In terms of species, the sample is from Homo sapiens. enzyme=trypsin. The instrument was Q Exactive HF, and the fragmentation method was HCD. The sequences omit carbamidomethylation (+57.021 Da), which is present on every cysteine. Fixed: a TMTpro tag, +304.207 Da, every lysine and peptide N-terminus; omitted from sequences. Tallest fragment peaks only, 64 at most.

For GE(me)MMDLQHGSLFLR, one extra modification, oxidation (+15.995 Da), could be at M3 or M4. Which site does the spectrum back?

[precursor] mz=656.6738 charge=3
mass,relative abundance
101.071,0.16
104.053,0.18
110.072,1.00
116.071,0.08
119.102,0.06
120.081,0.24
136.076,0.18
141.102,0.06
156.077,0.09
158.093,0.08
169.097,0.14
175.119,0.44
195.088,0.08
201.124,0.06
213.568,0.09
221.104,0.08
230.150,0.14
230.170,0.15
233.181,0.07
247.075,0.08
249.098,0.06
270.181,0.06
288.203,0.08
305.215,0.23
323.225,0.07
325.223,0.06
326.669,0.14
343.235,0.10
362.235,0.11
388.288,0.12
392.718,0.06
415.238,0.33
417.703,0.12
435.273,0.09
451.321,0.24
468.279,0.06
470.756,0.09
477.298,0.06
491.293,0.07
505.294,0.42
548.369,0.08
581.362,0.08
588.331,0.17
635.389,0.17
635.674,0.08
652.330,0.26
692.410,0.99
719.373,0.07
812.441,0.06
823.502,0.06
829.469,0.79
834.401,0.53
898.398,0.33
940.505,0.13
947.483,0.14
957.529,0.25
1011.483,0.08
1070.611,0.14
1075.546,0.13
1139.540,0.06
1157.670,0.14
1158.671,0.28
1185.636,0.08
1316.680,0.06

site: M3 | peptide: GE(me)M(ox)MDLQHGSLFLR. M3, not M4, is consistent with b3 at 652.330 and y11 at 1316.680.

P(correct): 90%
Fragment ions:
175.119,y1
288.203,y2
435.273,y3
635.389,y5
692.410,y6
829.469,y7
415.238,y7^2
957.529,y8
1070.611,y9
1185.636,y10
1316.680,y11
362.235,b1
505.294,b2
652.330,b3
898.398,b5
1011.483,b6
1139.540,b7
158.093,y1-NH3
812.441,y7-NH3
940.505,y8-NH3
470.756,y8-NH3^2
588.331,b3-CH4SO
719.373,b4-CH4SO
834.401,b5-CH4SO
947.483,b6-CH4SO
1075.546,b7-CH4SO
477.298,a2
195.088,internal-HG
201.124,internal-SL
247.075,internal-MD
101.071,Imm-Q
104.053,Imm-M
110.072,Imm-H
120.081,Imm-F
305.215,whole tag